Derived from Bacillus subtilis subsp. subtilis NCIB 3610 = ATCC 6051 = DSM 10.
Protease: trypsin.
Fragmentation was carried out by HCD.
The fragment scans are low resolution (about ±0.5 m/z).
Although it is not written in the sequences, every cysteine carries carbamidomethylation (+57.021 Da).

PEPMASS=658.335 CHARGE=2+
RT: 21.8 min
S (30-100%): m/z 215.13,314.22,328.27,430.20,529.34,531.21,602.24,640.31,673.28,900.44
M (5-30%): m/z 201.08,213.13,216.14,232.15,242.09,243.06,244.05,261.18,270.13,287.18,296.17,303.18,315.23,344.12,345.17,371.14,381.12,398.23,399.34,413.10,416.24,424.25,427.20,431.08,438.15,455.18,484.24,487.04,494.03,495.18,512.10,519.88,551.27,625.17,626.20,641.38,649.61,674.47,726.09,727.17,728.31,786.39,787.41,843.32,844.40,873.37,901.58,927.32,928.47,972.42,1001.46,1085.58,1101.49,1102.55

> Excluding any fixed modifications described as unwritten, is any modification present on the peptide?
No, none to report.

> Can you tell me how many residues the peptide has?
Length: 14 residues.

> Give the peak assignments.
673.28 y7
900.44 y10
430.20 y4
602.24 y6
328.27 y7-18(2+)
531.21 y5
786.39 y8
843.32 y9
512.10 b6-18
455.18 b5-18
413.10 y4-17
901.58 y10 iso1
625.17 b7-18
1085.58 y12
232.15 y2
674.47 y7 iso1
416.24 b4
787.41 y8 iso1
431.08 y4 iso1
844.40 y9 iso1
270.13 b3-18

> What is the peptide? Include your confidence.
ETGQGGLAATPTGR
Assignment confidence: confident
Could also be: -

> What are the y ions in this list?
y2, y4, y5, y6, y7, y8, y9, y10 and y12.

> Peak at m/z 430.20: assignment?
Identity of m/z 430.20: y4 - the last 4 residues (PTGR), charge 1+.